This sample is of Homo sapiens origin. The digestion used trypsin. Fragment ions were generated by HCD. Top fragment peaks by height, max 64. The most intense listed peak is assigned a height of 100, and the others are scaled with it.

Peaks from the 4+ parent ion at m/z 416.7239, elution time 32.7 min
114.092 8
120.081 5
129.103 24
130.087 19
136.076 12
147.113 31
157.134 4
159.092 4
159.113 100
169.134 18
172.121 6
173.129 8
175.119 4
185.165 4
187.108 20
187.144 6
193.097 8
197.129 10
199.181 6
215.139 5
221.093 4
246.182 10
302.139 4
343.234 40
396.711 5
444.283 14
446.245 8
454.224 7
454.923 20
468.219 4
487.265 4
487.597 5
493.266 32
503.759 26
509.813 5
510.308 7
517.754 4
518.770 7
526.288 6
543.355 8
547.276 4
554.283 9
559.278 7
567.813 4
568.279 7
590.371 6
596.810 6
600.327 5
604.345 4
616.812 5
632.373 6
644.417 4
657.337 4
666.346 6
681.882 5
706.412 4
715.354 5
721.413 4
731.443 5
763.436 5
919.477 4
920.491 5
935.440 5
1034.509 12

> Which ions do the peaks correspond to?
y1 +K: 147.113
y2 +V: 246.182
y3 +P: 343.234
y3++: 172.121
y4 +T: 444.283
y5 +V: 543.355
y6 +Y: 706.412
y7 +G: 763.436
y11++: 681.882
y11+++: 454.923
y12+++ +D: 493.266
y13+++ +V: 526.288
b2 +SV: 187.108
y1-H2O: 129.103
y1-NH3: 130.087
a2: 159.113
int. PV-CO: 169.134
int. GY-CO: 193.097
int. PV: 197.129
int. GY: 221.093
int. WREK: 600.327
immonium Y: 136.076
immonium W: 159.092

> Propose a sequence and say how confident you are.
SVDWREKGYVTPVK
Assignment confidence: very high, 99%
Alternative assignments: none found

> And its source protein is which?
Procathepsin L (CTSL, P07711), residues 117 to 130; number of other genes with the same peptide: 1.